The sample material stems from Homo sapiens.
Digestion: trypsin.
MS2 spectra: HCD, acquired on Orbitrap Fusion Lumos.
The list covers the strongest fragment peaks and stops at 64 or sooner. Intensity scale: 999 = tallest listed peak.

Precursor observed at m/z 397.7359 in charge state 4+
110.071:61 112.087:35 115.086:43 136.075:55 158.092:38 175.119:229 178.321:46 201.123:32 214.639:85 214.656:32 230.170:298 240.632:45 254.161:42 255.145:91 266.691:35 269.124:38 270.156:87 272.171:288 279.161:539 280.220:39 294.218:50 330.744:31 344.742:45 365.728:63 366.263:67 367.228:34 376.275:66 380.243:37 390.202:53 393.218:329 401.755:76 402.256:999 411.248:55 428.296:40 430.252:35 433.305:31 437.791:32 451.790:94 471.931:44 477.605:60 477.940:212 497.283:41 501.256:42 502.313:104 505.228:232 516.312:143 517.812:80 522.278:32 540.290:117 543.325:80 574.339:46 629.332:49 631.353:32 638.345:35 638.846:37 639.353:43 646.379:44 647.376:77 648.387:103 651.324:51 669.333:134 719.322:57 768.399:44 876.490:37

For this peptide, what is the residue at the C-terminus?
Arginine, written R.

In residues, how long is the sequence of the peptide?
9 residues in total.

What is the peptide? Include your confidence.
{"[TMT6plex]-K[TMT6plex]TDVEERPR": 0.99}

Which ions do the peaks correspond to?
112.087 → immonium R-NH3
158.092 → y1-NH3
175.119 → y1
214.639 → y3++
230.170 → tag ion
254.161 → y2-H2O
255.145 → y2-NH3
270.156 → y4-H2O++
272.171 → y2
279.161 → y4++
294.218 → b1++
344.742 → b2++
393.218 → y6++
402.256 → b3++
411.248 → y3-NH3
451.790 → b4++
501.256 → y8++
516.312 → b5++
540.290 → y4-NH3
669.333 → y5-NH3
768.399 → y6-NH3